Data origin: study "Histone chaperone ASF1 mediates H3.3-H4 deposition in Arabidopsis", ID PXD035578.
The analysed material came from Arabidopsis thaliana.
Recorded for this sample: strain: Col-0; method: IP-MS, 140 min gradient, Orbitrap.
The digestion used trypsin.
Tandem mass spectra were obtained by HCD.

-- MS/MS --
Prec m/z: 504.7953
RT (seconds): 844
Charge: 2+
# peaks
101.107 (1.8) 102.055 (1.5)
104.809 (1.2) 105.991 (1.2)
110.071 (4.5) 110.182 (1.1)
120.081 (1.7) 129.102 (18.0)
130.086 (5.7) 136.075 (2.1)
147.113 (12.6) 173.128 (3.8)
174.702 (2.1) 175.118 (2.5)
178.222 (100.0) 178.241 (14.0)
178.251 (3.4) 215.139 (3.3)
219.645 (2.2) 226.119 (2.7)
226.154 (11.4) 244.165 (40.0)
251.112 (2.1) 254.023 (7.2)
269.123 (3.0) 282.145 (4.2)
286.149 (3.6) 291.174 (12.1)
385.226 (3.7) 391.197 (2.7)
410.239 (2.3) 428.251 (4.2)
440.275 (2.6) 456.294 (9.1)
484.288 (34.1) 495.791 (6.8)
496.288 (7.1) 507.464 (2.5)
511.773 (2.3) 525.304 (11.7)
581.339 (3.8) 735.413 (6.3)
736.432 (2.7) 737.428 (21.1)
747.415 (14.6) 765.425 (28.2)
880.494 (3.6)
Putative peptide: ERVVPPSPK (prob. 99%)
PTMs: none | Elemental formula: C45H77N13O13
Fragment ions: y1 +K at 147.113, y2 +P at 244.165, y4 +PS at 428.251, y5 +P at 525.304, y8++ +RVV at 440.275, b2 +ER at 286.149, b4 +VV at 484.288, b5 +P at 581.339, b5++ at 291.174, b7 +PS at 765.425, y1-H2O at 129.102, y1-NH3 at 130.086, y2-H2O at 226.154, y4-H2O at 410.239, b2-NH3 at 269.123, b7-H2O at 747.415, a1 at 102.055, a4 at 456.294, a7 at 737.428, precursor-H2O++ at 495.791, int PPS at 282.145, K immonium at 101.107, precursor-H2O++ M+1 at 496.288